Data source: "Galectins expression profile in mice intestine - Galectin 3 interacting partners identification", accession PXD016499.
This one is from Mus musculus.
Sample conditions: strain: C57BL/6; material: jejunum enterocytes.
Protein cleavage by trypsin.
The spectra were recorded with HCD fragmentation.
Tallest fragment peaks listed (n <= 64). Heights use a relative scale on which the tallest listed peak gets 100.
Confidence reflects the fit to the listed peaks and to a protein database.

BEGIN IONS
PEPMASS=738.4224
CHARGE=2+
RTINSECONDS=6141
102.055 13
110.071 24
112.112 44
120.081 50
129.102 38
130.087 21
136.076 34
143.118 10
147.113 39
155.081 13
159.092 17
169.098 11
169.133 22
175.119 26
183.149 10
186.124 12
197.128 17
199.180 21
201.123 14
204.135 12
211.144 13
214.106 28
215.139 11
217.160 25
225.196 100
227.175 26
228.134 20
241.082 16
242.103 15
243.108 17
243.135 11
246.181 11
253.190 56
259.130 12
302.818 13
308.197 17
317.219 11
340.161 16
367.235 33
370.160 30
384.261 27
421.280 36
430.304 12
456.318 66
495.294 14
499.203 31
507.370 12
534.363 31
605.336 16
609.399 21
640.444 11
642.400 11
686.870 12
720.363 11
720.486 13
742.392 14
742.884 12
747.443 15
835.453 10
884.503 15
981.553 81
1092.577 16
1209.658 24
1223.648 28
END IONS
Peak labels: y(1)+ 147.113, y(2)+ 246.181, y(4)+ 456.318, y(5)+ 642.400, y(7)+ 884.503, y(8)+ 981.553, y(10)+ 1223.648, b(2)+ 253.190, b(3)+ 367.235, b(4)+ 495.294, y(1)-H2O+ 129.102, y(1)-NH3+ 130.087, y(9)-NH3+ 1092.577, a(1)+ 112.112, a(2)+ 225.196, int NQP 340.161, imm W 159.092
Best match: [Delta:H(2)C(2)]-LLNQPNQWPLVK (high, 90%)
PTMs: an acetaldehyde adduct on the N-terminus
Monoisotopic mass: 1474.8296 Da
Precursor error: +0.4 ppm
Bond coverage: 8 of 11
From protein: Junction plakoglobin (Jup, Q02257)
Species: Mus musculus
Precursor neutral mass: 1474.830 Da
Order taken from the database: L1-L2, N6-Q7, P9-L10